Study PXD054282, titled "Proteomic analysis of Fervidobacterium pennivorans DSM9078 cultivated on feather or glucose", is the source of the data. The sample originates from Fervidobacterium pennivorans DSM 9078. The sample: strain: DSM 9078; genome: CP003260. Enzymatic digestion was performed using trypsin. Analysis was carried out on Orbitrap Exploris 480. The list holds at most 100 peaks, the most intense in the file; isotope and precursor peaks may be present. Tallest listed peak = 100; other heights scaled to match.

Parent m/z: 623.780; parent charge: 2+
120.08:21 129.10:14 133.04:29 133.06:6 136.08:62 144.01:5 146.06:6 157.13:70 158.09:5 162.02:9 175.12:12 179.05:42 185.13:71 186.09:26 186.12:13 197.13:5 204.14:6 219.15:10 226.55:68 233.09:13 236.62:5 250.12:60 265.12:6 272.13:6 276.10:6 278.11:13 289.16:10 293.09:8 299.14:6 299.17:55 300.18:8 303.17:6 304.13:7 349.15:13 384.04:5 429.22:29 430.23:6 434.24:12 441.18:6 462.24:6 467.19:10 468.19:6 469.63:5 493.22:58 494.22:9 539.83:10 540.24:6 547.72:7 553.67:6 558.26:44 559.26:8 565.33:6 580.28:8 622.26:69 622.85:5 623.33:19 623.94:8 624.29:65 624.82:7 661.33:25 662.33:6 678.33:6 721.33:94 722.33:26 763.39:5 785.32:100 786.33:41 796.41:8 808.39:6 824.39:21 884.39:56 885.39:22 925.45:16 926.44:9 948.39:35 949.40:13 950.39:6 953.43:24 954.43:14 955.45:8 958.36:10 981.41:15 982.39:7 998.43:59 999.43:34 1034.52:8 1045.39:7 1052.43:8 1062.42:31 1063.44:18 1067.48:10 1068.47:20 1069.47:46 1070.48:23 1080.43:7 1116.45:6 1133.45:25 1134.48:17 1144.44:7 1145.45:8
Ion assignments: 175.12 y1 | 289.16 y2 | 493.22 y4 | 785.32 y6 | 948.39 y7 | 1062.42 y8 | 1133.45 y9 | 185.13 b2 | 299.17 b3 | 462.24 b4 | 158.09 y1-NH3 | 272.13 y2-NH3 | 429.22 y4-CH4SO | 558.26 y5-CH4SO | 721.33 y6-CH4SO | 884.39 y7-CH4SO | 998.43 y8-CH4SO | 1045.39 y8-NH3 | 1069.47 y9-CH4SO | 1116.45 y9-NH3 | 157.13 a2 | 434.24 a4 | 349.15 int ANY | 136.08 imm Y | 300.18 b3 iso1 | 494.22 y4 iso1 | 722.33 y6-CH4SO iso1 | 786.33 y6 iso1 | 885.39 y7-CH4SO iso1 | 949.40 y7 iso1 | 999.43 y8-CH4SO iso1 | 1063.44 y8 iso1 | 1070.48 y9-CH4SO iso1
Likeliest peptide: IANYYEGM(ox)NR
How sure: very high, 99%
Could also be: nothing close
Modified residues: oxidation on M8; Theoretical neutral mass: 1245.5448 Da; Matched intensity: 55%; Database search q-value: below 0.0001; Measured neutral mass: 1245.545 Da